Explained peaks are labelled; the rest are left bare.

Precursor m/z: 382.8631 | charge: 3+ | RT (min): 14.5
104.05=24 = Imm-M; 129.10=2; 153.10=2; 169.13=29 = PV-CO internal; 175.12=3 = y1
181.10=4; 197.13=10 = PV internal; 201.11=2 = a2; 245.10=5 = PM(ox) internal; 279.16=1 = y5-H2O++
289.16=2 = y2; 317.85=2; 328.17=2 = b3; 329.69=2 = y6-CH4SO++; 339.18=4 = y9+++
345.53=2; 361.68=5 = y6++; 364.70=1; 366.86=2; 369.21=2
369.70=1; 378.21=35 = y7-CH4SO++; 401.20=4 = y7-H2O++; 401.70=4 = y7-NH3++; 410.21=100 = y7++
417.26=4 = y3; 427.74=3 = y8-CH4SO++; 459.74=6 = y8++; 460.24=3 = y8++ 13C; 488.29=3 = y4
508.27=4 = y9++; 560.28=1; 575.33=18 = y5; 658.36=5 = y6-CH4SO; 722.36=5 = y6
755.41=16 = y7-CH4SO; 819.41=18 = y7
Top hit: MPVPM(ox)SAKNR
Posterior probability: 99%
Modified residues: oxidation on M5 | Mass error: -0.9 ppm | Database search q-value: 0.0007 | Residues the ladder does not order: none

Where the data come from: Sample conditions: run type: standard; material: synthetic tryptic peptide pool. Instrument = Orbitrap Fusion ETD; fragmentation = HCD. These are synthetic peptides, not a digest.